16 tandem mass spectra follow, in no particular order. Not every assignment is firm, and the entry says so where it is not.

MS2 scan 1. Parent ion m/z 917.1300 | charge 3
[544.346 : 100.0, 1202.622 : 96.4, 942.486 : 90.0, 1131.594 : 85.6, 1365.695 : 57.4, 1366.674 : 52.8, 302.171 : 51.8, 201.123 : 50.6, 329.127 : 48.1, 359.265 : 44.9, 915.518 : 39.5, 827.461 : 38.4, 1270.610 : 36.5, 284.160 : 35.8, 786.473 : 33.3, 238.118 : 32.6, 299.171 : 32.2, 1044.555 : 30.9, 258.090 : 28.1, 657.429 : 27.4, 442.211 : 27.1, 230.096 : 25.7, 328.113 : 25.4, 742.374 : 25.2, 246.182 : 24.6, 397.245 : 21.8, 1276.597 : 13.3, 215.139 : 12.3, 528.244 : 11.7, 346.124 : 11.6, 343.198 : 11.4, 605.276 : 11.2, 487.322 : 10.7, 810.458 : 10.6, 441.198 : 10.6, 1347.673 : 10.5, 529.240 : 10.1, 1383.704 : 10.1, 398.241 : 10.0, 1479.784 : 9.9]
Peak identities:
y2	246.18
y3	359.27
y4	487.32
y5	544.35
y6	657.43
y7	786.47
y8	915.52
y9	1044.56
y10	1131.59
y11	1202.62
y12	1365.70
b2	201.12
b3	302.17
b8	827.46
b9	942.49
b12	1270.61
b13	1383.70
y12-H2O	1347.67
b3-H2O	284.16
b4-H2O	397.25
b13-NH3	1366.67
int(TL)	215.14
int(PC(cam)-CO)	230.10
int(PC(cam))	258.09
int(LQG)	299.17
int(SEE-H2O)	328.11
int(PC(cam)A)	329.13
int(TLQ)	343.20
int(SEE)	346.12
int(GQLV)	398.24
int(PC(cam)AL)	442.21
int(PC(cam)ALY)	605.28
Suggested sequence: TVTLQGNLDPC(cam)ALYASEEEIGQLVK via the M+1 peak (highly likely, 90%)

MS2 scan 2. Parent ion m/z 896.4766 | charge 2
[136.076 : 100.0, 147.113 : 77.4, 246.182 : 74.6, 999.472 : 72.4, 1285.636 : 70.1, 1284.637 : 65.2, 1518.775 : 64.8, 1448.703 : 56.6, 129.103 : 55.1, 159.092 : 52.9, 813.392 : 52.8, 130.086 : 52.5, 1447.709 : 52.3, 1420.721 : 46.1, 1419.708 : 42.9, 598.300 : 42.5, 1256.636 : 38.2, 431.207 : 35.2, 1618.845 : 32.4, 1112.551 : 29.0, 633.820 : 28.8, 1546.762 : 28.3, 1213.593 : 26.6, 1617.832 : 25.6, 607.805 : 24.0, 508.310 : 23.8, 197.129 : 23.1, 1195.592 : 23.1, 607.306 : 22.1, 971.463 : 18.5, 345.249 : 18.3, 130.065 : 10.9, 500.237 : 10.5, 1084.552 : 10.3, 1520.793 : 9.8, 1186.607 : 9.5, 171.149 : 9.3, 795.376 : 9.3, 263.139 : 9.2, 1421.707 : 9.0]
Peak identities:
y1	147.11
y2	246.18
b13	1546.76
y1-H2O	129.10
y1-NH3	130.09
a13	1518.78
imm Y	136.08
Suggested sequence: SSVAYAMRQ(deam)YFLKVK (about even, 60%) or other (about even, 40%)

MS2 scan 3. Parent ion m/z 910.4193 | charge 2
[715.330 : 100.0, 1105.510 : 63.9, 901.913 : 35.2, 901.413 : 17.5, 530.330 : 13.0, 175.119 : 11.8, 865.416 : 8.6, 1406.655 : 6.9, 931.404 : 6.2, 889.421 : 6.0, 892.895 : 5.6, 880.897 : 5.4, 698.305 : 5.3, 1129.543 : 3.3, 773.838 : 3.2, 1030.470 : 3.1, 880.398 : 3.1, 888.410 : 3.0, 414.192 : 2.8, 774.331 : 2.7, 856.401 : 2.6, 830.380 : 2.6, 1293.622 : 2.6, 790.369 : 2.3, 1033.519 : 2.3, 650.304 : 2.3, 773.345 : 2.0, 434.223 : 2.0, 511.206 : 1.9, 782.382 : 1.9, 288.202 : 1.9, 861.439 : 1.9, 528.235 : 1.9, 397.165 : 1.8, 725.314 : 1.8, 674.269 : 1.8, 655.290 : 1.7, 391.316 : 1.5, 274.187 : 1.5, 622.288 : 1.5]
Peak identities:
y1	175.12
y2	274.19
y3	434.22
y6	715.33
y8	931.40
y9	1030.47
y10	1129.54
y12	1406.66
b3	414.19
b4	528.24
b6	790.37
b7	889.42
b9	1105.51
b11²⁺	650.30
b13²⁺	773.84
y6-NH3	698.31
b3-NH3	397.17
b4-NH3	511.21
b5-NH3	674.27
b6-NH3	773.35
a7	861.44
precursor-H2O²⁺	901.41
precursor-NH3²⁺	901.91
Suggested sequence: C(cam)PRNYVVTDHGSC(cam)VR (almost certain, 99%)

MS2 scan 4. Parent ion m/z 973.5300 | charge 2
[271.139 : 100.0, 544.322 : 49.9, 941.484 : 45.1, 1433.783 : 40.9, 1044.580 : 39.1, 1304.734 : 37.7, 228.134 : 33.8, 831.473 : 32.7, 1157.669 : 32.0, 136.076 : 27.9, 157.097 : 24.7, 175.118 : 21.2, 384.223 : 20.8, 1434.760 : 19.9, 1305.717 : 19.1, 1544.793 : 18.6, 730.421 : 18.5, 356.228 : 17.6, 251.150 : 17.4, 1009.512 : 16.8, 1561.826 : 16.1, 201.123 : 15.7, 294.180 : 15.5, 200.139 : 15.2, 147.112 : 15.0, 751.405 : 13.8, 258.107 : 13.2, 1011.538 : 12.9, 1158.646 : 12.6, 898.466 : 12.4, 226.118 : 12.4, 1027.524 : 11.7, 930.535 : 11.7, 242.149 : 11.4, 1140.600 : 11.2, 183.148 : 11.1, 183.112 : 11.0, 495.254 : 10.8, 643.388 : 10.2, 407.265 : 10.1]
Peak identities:
y1	147.11
y2	294.18
y3	407.27
y4	544.32
y5	643.39
y6	730.42
y7	831.47
y8	930.54
y9	1044.58
y10	1157.67
y11	1304.73
y12	1433.78
y13	1561.83
b2	157.10
b3	271.14
b4	384.22
y13-NH3	1544.79
b5-NH3	495.25
a4	356.23
int(VT-H2O)	183.11
int(NL-CO)	200.14
int(VT)	201.12
int(NL)	228.13
int(LQ)	242.15
int(HL)	251.15
int(QE)	258.11
Suggested sequence: GVNLQEFLNVTSVHLFK via the M+1 peak (highly likely, 90%)

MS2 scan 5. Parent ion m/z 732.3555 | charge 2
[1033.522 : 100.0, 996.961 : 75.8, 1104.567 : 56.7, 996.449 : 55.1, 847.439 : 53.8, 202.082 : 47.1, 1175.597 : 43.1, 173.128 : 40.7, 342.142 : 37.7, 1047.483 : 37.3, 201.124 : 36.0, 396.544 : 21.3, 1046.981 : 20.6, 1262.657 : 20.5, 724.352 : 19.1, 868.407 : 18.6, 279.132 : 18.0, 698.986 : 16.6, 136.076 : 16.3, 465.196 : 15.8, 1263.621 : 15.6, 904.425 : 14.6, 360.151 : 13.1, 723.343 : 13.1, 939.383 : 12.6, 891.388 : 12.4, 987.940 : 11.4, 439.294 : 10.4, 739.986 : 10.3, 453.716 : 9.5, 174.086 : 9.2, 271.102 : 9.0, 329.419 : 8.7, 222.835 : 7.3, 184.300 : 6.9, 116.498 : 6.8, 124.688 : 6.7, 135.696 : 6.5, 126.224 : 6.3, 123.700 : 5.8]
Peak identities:
y7	847.44
y8	1033.52
y9	1104.57
y10	1175.60
b2	202.08
b4	360.15
b3-H2O	271.10
b4-H2O	342.14
a2	174.09
Suggested sequence: NSSAAWDETLLEK (highly likely, 90%)

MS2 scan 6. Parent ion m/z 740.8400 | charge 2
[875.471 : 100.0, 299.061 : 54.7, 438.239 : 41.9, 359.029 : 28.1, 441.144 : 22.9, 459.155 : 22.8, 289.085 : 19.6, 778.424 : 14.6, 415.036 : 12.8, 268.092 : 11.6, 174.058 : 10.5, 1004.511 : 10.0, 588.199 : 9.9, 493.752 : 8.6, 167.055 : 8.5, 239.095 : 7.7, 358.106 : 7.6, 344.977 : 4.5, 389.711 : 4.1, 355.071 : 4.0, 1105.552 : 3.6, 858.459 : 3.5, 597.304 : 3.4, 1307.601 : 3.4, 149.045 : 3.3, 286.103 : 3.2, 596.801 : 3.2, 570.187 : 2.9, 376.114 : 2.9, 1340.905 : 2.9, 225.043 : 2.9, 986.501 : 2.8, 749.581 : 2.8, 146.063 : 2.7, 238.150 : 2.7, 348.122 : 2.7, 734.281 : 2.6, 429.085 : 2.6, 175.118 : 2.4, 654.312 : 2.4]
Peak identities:
y1	175.12
y6	778.42
y6²⁺	389.71
y7	875.47
y7²⁺	438.24
y8	1004.51
y9	1105.55
y10²⁺	596.80
y11	1307.60
y11²⁺	654.31
b1	174.06
b2	289.09
b3	376.11
y7-NH3	858.46
y8-H2O	986.50
y8-H2O²⁺	493.75
b3-H2O	358.11
b4-H2O	459.16
b5-H2O	588.20
a1	146.06
a3	348.12
y10²⁺ 13C	597.30
Suggested sequence: (ac)-MDSTEPPYSQKR (almost certain, 99%)

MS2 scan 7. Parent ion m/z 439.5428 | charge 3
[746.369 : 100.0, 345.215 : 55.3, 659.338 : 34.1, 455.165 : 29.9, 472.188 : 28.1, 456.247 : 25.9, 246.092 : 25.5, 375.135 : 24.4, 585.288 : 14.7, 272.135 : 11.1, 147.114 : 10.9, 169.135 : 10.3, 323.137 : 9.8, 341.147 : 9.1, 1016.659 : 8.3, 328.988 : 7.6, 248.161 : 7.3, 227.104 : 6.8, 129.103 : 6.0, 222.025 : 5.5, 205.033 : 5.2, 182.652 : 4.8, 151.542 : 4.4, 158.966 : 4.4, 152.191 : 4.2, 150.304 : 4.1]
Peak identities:
y1	147.11
y2	248.16
y3	345.22
y6	659.34
y7	746.37
b2	246.09
b3	375.14
b4	472.19
y1-H2O	129.10
y4-H2O	456.25
y5-NH3	585.29
b4-NH3	455.17
int(EP)	227.10
int(NEP-H2O)	323.14
int(NEP)	341.15
Suggested sequence: MNEPVSGQEPTK (highly likely, 90%)

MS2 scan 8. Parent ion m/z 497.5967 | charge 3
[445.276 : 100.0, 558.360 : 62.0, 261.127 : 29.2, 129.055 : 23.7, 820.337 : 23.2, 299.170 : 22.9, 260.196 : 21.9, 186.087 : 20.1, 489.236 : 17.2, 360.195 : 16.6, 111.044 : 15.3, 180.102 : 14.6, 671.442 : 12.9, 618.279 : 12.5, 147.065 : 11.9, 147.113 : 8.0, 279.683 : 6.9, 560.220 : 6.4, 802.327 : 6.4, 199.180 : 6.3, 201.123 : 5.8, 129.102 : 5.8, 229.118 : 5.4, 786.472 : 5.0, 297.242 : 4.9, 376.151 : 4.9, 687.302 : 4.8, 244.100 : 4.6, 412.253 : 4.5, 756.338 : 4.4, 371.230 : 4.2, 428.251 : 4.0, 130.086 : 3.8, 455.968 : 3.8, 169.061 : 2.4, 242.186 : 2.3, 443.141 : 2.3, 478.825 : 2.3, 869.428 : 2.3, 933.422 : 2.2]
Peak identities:
y1	147.11
y2	260.20
y4	445.28
y5	558.36
y5²⁺	279.68
y6	671.44
y7	786.47
b2	261.13
b3	360.20
b4	489.24
b5	618.28
b7	820.34
b8	933.42
y1-H2O	129.10
y1-NH3	130.09
y2-H2O	242.19
y3-NH3	371.23
y4-NH3	428.25
b6-H2O	687.30
b7-CH4SO	756.34
b7-H2O	802.33
b8-CH4SO	869.43
int(GQ)	186.09
int(VE-CO)	201.12
int(VE)	229.12
int(LGQ)	299.17
int(M(ox)VE)	376.15
int(LLGQ)	412.25
Suggested sequence: LM(ox)VEESDLLGQLK (almost certain, 99%)

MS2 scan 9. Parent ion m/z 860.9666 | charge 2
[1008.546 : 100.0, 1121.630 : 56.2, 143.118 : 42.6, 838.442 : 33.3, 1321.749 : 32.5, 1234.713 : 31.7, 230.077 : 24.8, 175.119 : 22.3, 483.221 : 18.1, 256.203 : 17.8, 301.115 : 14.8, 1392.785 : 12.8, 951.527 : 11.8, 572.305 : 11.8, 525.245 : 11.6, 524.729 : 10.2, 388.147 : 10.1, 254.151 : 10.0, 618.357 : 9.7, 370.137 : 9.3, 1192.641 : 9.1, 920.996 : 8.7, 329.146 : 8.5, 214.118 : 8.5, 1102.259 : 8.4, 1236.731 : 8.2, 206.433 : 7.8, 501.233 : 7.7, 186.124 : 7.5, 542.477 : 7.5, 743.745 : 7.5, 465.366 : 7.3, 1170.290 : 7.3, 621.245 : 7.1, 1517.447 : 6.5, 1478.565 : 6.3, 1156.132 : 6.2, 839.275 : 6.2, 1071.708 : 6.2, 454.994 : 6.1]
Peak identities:
y1	175.12
y5	618.36
y7	838.44
y8	951.53
y9	1008.55
y10	1121.63
y11	1234.71
y12	1321.75
y13	1392.79
b2	214.12
b3	329.15
a2	186.12
int(NN(deam))	230.08
int(NN(deam)A)	301.12
int(NN(deam)AS)	388.15
Suggested sequence: VNN(deam)ASLIGLGYTQTLR (highly likely, 90%) or VN(deam)NASLIGLGYTQTLR (less likely, 5%)

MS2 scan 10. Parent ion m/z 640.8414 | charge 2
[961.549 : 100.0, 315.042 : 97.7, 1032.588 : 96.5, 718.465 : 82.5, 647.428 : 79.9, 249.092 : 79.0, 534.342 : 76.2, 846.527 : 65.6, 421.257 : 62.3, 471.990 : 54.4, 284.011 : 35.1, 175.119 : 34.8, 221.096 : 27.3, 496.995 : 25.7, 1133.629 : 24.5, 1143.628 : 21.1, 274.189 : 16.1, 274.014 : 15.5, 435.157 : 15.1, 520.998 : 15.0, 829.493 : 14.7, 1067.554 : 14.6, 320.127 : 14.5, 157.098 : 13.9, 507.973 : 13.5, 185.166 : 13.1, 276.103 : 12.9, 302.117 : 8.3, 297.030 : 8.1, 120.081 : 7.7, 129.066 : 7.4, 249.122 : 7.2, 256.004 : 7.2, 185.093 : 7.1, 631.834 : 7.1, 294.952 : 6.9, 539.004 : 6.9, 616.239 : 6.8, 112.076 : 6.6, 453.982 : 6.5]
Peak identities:
y1	175.12
y2	274.19
y3	421.26
y4	534.34
y5	647.43
y6	718.47
y7	846.53
y8	961.55
y9	1032.59
y10	1133.63
b2	249.09
b3	320.13
b4	435.16
y7-NH3	829.49
b2-CH4SO	185.09
b3-H2O	302.12
b6-H2O	616.24
a2	221.10
precursor-H2O²⁺	631.83
imm F	120.08
Suggested sequence: M(ox)TADQAIIFVR (almost certain, 99%)

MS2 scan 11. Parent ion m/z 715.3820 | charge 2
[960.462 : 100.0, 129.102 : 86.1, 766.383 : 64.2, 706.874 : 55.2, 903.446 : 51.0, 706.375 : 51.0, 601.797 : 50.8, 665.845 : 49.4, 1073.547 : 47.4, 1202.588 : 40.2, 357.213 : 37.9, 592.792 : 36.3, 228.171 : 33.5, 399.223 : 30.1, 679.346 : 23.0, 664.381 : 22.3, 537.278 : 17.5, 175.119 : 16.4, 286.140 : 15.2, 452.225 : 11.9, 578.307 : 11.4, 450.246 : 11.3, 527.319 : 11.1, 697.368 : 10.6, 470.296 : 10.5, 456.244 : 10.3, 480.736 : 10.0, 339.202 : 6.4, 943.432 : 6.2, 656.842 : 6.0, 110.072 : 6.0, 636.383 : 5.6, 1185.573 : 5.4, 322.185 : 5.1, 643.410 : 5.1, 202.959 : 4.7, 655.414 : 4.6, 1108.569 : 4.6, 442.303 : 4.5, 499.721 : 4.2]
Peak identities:
y1	175.12
y2	322.19
y3	450.25
y4	578.31
y5	679.35
y6	766.38
y7	903.45
y7²⁺	452.23
y8	960.46
y8²⁺	480.74
y9	1073.55
y9²⁺	537.28
y10	1202.59
y10²⁺	601.80
y11²⁺	665.85
b2	228.17
b3	357.21
b4	470.30
b5	527.32
b6	664.38
b10	1108.57
y8-NH3	943.43
y10-NH3	1185.57
y10-H2O²⁺	592.79
y11-H2O²⁺	656.84
b3-H2O	339.20
a4	442.30
a6	636.38
precursor-H2O²⁺	706.38
precursor-NH3²⁺	706.87
imm H	110.07
Suggested sequence: VKELGHSTQQFR (almost certain, 99%)

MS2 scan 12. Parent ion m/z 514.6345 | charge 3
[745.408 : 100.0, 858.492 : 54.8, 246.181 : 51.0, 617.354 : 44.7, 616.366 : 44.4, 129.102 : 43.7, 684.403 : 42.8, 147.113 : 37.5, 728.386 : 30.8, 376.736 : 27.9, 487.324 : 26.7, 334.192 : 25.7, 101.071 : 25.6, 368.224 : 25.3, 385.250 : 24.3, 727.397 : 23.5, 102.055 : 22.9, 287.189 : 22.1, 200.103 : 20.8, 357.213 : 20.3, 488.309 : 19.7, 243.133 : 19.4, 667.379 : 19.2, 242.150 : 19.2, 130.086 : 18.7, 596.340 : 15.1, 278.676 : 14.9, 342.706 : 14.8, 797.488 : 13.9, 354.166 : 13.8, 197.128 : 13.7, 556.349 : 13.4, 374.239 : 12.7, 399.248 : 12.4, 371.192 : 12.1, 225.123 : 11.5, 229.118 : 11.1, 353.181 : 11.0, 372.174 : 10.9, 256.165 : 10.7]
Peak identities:
y1	147.11
y2	246.18
y3	374.24
y4	487.32
y5	616.37
y6	745.41
y7	858.49
b2²⁺	129.10
b5	556.35
b5²⁺	278.68
b6	684.40
b6²⁺	342.71
b7	797.49
b7²⁺	399.25
y1-NH3	130.09
y3-NH3	357.21
y6-H2O	727.40
y6-NH3	728.39
b6-NH3	667.38
b6-NH3²⁺	334.19
int(AQ)	200.10
int(VE)	229.12
int(QL)	242.15
int(LQ(deam))	243.13
int(LQ(deam)E-H2O)	354.17
int(QLQ(deam))	371.19
int(LQ(deam)E)	372.17
imm Q	101.07
imm E	102.06
Suggested sequence: KKVEAQLQ(deam)ELQVK (highly likely, 90%) or KKVEAQLQELQ(deam)VK (less likely, 10%)

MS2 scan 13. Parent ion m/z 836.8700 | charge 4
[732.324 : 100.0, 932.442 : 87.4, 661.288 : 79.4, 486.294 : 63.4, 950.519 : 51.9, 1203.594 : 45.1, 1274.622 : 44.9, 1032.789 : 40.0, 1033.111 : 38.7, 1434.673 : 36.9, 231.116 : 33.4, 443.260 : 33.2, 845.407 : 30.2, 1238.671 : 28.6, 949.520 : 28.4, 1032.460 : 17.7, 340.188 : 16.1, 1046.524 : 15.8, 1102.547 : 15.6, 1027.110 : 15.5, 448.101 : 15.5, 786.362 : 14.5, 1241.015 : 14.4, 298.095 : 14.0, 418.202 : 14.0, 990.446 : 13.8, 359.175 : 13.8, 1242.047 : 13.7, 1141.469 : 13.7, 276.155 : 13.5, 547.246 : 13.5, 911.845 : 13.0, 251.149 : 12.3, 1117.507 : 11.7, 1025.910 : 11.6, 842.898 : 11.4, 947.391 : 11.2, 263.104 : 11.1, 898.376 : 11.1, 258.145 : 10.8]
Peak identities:
y3	418.20
y4	547.25
y5	661.29
y6	732.32
y7	845.41
y8	932.44
y10	1102.55
y11	1203.59
y12	1274.62
y13	1434.67
y14²⁺	786.36
y15²⁺	842.90
b2	231.12
b3	359.18
b21-H2O²⁺	1241.02
int(LH)	251.15
int(GIS)	258.15
int(C(cam)H)	298.10
Suggested sequence: MVQEQC(cam)C(cam)HSQLEELHC(cam)ATGISLANEQDR via the M+1 peak (highly likely, 90%)

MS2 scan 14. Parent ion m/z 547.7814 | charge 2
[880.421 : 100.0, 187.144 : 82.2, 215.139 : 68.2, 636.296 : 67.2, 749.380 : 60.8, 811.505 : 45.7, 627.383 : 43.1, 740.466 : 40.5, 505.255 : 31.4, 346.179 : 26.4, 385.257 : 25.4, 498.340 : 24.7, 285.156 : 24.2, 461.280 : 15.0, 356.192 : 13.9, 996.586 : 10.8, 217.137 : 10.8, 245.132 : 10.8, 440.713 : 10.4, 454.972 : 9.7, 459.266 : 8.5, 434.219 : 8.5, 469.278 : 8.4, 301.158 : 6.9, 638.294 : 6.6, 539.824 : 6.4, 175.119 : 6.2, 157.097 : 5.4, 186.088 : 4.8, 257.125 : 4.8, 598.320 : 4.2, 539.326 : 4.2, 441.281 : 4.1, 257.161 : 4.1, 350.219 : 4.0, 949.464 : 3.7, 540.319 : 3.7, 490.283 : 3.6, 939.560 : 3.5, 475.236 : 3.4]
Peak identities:
y1	175.12
y3	434.22
y4	505.26
y5	636.30
y6	749.38
y7	880.42
y7²⁺	440.71
b2	215.14
b3	346.18
b4	459.27
a2	187.14
int(LM-CO)	217.14
int(LM)	245.13
Suggested sequence: TLMLMAQMR (almost certain, 99%)

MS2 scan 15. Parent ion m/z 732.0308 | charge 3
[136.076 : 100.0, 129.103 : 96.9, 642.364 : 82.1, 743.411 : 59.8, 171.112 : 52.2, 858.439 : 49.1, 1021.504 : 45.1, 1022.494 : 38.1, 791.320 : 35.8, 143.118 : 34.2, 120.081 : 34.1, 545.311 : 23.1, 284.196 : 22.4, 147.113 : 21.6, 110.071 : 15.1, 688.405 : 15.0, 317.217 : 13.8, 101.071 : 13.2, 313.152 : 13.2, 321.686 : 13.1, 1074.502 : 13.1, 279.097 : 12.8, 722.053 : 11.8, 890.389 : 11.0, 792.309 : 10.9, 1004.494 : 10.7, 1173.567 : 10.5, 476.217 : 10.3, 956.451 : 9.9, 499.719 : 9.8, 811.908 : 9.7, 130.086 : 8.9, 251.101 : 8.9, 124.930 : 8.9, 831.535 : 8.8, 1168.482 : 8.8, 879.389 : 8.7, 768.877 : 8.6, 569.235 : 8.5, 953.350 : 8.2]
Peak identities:
y1	147.11
y3	317.22
y5	545.31
y6	642.36
y6²⁺	321.69
y7	743.41
y8	858.44
y9	1021.50
b2	171.11
b3	284.20
b10	1074.50
b11	1173.57
y1-H2O	129.10
y1-NH3	130.09
a2	143.12
int(YD-CO)	251.10
int(YD)	279.10
imm Q	101.07
imm Y	136.08
Suggested sequence: GLLPSQ(deam)YGQEVYDTPPMAVK (about even, 50%) or GLLPSQYGQ(deam)EVYDTPPMAVK (about even, 50%)

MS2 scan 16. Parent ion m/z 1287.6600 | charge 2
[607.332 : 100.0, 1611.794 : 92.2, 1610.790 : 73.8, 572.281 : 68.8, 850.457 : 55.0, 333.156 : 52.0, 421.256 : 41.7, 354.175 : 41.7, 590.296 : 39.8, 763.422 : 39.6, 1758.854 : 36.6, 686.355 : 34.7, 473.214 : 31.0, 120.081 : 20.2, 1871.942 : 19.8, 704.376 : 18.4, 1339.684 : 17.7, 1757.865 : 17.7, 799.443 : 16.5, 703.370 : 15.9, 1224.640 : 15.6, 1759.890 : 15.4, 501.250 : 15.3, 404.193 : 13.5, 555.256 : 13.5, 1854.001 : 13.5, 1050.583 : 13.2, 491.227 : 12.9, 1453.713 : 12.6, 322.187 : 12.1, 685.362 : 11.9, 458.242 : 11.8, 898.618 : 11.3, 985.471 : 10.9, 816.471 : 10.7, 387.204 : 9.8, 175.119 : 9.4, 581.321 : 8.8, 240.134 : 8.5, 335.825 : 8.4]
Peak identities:
y1	175.12
y2	322.19
y3	421.26
y4	607.33
y6	763.42
y7	850.46
y9	1050.58
y11	1224.64
y12	1339.68
y13	1453.71
y16	1758.85
y17	1871.94
b3	333.16
b4	404.19
b5	491.23
b6	590.30
b7	703.37
b8	816.47
b16	1611.79
b5-H2O	473.21
b6-H2O	572.28
b7-H2O	685.36
b7-NH3	686.36
b8-NH3	799.44
imm F	120.08
Suggested sequence: NAFASVILFGTNN(deam)SSSISGVWVFR (highly likely, 85%) or other (less likely, 15%)

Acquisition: In terms of species, the sample is from Homo sapiens. For digestion, trypsin was used. Fragmentation = HCD.